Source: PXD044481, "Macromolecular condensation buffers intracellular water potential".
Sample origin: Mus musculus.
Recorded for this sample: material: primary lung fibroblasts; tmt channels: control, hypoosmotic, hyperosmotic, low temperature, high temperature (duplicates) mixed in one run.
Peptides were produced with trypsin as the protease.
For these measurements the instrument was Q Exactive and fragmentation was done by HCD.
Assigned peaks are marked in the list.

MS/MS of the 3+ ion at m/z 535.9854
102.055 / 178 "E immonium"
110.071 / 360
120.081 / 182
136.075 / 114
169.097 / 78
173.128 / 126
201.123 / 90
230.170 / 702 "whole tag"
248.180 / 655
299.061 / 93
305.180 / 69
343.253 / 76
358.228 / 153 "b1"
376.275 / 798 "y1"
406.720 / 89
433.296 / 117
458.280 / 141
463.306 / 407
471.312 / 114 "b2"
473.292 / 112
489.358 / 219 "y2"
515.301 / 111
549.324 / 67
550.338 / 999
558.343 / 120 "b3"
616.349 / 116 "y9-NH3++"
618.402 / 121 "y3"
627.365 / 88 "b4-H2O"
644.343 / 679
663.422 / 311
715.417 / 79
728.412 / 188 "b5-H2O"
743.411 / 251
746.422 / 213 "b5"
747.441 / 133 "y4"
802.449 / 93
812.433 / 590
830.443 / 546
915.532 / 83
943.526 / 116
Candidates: {"[+229.1629]-QLSSTIEELK[+229.1629]": 0.99}
Modified residues: a TMT 6/10/11-plex tag on the N-terminus and a TMT 6/10/11-plex tag on K10 | Intensity explained: 32% | Bonds covered: 8 of 9 | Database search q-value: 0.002 | Neutral mass: 1604.934 Da | Order not shown by the fragments: S4-T5